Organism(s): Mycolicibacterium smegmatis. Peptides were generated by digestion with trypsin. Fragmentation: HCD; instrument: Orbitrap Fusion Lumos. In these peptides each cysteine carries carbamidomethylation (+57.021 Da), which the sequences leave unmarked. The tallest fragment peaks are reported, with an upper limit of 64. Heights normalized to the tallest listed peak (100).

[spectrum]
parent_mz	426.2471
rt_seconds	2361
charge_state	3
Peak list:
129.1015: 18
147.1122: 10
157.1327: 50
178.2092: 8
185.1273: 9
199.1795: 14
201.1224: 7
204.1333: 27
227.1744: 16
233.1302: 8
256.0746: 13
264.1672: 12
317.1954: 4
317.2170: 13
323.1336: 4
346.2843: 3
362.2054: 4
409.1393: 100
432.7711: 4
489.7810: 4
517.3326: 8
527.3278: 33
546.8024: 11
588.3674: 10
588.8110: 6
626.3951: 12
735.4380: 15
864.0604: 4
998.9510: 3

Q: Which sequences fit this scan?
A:
1) ALNDKFASLIGK	almost certain, 99%

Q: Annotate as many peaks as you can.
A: 129.1015: y1-18 | 147.1122: y1 | 157.1327: a2 | 185.1273: b2 | 204.1333: y2 | 317.2170: y3 | 489.7810: y9^2+ | 517.3326: y5 | 546.8024: y10^2+ | 588.3674: y6 | 735.4380: y7

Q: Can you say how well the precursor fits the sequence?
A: Theoretical m/z = 426.2468, thus error = +0.6 ppm.

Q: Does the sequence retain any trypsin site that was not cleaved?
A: 1 altogether: after K5.

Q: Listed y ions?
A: y1, y2, y3, y5, y6, y7, y9 and y10.

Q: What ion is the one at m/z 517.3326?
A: Ion: y5. m/z: 517.3326. Corresponds to the last 5 residues (SLIGK), charge 1+.